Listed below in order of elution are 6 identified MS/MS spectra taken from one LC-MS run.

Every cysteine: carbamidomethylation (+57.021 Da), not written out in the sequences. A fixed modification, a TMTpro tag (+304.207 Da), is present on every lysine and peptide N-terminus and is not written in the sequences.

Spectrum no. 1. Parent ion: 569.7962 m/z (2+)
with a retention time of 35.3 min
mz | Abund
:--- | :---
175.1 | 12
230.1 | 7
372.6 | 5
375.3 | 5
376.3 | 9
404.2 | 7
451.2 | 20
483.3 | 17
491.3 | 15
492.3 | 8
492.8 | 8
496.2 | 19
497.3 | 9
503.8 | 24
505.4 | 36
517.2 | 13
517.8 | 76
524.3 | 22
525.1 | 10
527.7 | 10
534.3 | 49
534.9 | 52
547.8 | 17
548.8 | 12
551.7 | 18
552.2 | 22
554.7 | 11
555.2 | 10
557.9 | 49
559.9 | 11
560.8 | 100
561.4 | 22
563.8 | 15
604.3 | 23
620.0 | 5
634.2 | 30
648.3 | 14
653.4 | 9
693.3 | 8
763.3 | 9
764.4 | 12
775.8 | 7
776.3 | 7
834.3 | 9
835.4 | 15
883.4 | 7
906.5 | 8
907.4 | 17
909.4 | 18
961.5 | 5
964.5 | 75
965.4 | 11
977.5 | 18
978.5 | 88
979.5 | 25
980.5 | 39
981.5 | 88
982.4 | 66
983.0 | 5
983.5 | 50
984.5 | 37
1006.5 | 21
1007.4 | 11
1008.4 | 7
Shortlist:
1. AEVCAER [99%]
Modifications: only the fixed ones; Formula: C40[13C]7H80N12[15N]2O16S; Monoisotopic mass: 1137.5773 Da; Precursor mass error: +0.5 ppm; Precursor neutral mass: 1137.578 Da; Order not fixed by the main ion series: none
Labelled peaks:
175.1	y1
375.3	y3
376.3	b1
505.4	b2
517.2	y4-18
560.8	precursor-18^2
604.3	b3
634.2	y5
763.3	y6
764.4	b4
835.4	b5
964.5	b6
965.4	b6 13C

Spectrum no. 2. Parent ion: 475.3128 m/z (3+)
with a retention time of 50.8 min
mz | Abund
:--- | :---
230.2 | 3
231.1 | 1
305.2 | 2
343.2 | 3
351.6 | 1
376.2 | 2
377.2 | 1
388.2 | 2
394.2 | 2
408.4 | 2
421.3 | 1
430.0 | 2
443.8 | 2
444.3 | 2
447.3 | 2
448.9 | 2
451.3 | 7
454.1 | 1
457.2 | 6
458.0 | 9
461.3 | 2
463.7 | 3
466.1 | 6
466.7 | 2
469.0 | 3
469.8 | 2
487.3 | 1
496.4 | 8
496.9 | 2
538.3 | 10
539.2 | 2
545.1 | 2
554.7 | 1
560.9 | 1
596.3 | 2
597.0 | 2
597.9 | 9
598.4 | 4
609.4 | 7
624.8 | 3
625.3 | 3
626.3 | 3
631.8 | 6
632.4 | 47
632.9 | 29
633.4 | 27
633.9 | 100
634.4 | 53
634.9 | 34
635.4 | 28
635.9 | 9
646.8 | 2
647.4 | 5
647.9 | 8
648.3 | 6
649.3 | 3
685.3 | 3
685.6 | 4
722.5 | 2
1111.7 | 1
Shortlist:
1. RLQIASK [90%]
Modifications: only the fixed ones; Formula: C51[13C]14H116N14[15N]4O16; Monoisotopic mass: 1422.9168 Da; Precursor mass error: -0.1 ppm; Species: Streptomyces formicae; Precursor neutral mass: 1422.917 Da; Order not fixed by the main ion series: L2-Q3
Labelled peaks:
408.4	b4^2
443.8	b5^2
451.3	y1
461.3	b1
538.3	y2
539.2	y2 13C
609.4	y3
722.5	y4

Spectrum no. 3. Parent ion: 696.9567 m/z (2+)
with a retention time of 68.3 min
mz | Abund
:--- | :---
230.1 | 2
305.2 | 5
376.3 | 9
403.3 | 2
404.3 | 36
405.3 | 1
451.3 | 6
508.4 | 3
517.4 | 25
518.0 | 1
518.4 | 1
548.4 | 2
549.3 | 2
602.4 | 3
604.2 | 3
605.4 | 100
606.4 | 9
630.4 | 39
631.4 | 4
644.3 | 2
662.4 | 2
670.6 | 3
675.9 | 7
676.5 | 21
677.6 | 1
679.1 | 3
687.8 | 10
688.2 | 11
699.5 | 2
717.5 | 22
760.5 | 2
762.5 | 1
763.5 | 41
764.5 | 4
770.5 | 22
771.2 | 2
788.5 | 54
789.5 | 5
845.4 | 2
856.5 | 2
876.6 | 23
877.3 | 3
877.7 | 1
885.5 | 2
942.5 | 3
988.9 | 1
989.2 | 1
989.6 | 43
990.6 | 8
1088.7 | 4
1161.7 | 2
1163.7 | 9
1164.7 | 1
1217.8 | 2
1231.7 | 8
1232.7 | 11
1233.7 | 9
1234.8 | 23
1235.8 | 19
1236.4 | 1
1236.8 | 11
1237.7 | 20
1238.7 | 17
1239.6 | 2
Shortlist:
1. VLLSAPGK [99%]
Modifications: only the fixed ones; Formula: C52[13C]14H115N11[15N]4O16; Monoisotopic mass: 1391.8997 Da; Precursor mass error: -0.6 ppm; Species: Streptomyces formicae; Precursor neutral mass: 1391.899 Da; Order not fixed by the main ion series: none
Labelled peaks:
376.3	a1
404.3	b1
405.3	b1 13C
451.3	y1
508.4	y2
517.4	b2
602.4	a3
605.4	y3
606.4	y3 13C
630.4	b3
631.4	b3 13C
676.5	y4
677.6	y4 13C
688.2	precursor-18^2
699.5	b4-18
717.5	b4
760.5	a5
763.5	y5
764.5	y5 13C
770.5	b5-18
788.5	b5
789.5	b5 13C
876.6	y6
942.5	b7
989.6	y7
990.6	y7 13C

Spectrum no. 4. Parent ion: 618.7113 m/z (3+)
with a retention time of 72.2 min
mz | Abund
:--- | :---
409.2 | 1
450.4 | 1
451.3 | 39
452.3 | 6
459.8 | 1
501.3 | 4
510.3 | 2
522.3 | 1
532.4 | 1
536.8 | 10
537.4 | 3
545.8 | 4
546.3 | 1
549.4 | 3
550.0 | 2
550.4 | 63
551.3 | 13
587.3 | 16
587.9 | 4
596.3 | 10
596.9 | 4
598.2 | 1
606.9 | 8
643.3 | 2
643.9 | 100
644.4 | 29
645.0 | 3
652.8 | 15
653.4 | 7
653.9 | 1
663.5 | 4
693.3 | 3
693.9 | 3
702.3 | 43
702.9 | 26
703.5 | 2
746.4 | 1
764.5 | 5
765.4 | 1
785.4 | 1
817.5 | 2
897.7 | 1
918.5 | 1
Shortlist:
1. VADGVATTATLVK [99%]
Modifications: only the fixed ones; Formula: C70[13C]14H146N16[15N]4O25; Monoisotopic mass: 1853.1119 Da; Precursor mass error: +0.1 ppm; Species: Streptomyces formicae; Precursor neutral mass: 1853.112 Da; Order not fixed by the main ion series: V1-A9
Labelled peaks:
451.3	y1
452.3	y1 13C
501.3	b8-18^2
536.8	b9-18^2
550.4	y2
551.3	y2 13C
587.3	b10-18^2
596.3	b10^2
643.9	b11-18^2
652.8	b11^2
663.5	y3
702.3	b12^2
764.5	y4
765.4	y4 13C

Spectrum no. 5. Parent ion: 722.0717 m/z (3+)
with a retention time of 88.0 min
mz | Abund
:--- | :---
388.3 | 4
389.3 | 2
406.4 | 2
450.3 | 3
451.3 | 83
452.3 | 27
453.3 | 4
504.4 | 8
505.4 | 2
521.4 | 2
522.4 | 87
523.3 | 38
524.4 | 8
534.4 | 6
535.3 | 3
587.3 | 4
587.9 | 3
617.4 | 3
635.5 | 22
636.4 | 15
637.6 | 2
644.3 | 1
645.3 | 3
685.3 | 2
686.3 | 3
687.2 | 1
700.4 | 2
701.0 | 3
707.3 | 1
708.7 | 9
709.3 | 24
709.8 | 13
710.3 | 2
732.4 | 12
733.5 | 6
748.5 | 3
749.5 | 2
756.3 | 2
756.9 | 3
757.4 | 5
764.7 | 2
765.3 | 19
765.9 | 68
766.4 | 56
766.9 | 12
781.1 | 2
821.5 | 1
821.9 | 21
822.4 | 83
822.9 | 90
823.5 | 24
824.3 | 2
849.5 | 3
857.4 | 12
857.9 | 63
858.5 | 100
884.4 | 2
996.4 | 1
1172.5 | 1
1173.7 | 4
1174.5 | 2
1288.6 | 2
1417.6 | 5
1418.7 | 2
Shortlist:
1. TGAPTPDDLDELLAK [99%]
Modifications: only the fixed ones; Formula: C83[13C]14H160N18[15N]4O32; Monoisotopic mass: 2163.1920 Da; Precursor mass error: +0.6 ppm; Species: Streptomyces formicae; Precursor neutral mass: 2163.193 Da; Order not fixed by the main ion series: G2-A3, P4-T5, P6-E11
Labelled peaks:
406.4	b1
451.3	y1
452.3	y1 13C
504.4	y2-18
505.4	y2-18 13C
522.4	y2
523.3	y2 13C
534.4	b3
617.4	y3-18
635.5	y3
709.3	b11^2
732.4	b5
733.5	b5 13C
748.5	y4
765.9	b12^2
822.4	b13^2
857.9	b14^2

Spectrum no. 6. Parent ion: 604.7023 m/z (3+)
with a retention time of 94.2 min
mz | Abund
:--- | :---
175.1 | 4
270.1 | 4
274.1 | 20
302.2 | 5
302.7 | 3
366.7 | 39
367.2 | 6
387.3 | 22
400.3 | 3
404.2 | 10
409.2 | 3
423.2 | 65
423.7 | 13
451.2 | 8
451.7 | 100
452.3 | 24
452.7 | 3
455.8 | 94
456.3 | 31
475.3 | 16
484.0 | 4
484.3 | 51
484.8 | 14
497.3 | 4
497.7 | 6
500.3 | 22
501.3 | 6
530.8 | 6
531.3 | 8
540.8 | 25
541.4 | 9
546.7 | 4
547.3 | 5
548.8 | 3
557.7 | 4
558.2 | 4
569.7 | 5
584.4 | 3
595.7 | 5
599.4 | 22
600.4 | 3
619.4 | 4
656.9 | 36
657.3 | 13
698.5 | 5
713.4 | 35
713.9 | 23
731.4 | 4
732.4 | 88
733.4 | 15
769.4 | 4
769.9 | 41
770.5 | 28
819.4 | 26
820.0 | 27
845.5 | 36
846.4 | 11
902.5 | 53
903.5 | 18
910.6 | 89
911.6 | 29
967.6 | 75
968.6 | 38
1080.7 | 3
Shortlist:
1. VAQELGPDVVLLVR [99%]
Modifications: only the fixed ones; Formula: C76[13C]7H143N19[15N]2O23; Monoisotopic mass: 1811.0841 Da; Precursor mass error: +0.5 ppm; Species: Streptomyces formicae; Precursor neutral mass: 1811.085 Da; Order not fixed by the main ion series: Q3-E4, P7-D8
Labelled peaks:
175.1	y1
274.1	y2
366.7	b4^2
387.3	y3
404.2	b1
423.2	b5^2
451.7	b6^2
455.8	y8^2
475.3	b2
484.3	y9^2
500.3	y4
501.3	y4 13C
540.8	y10^2
548.8	b8-18^2
599.4	y5
600.4	y5 13C
656.9	b10^2
698.5	y6
713.4	b11^2
732.4	b4
733.4	b4 13C
769.9	b12^2
820.0	b13^2
845.5	b5
846.4	b5 13C
902.5	b6
903.5	b6 13C
910.6	y8
911.6	y8 13C
967.6	y9
968.6	y9 13C
1080.7	y10

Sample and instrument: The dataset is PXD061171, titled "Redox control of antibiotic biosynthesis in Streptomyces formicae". Organism: Streptomyces formicae. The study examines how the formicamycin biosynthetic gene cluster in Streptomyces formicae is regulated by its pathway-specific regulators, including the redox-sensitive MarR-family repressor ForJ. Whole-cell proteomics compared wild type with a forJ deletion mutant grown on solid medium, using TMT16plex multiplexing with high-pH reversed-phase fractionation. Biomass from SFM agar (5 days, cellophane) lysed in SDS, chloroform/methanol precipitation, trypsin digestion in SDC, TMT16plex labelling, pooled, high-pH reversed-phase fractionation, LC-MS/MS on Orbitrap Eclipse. Sample details: material: whole-cell biomass; medium: SFM agar; time: 5 days growth. Proteolytic enzyme: trypsin. Fragmentation was carried out by CID, with Orbitrap Eclipse as the instrument. Expect fragment mass errors of up to 0.5 m/z.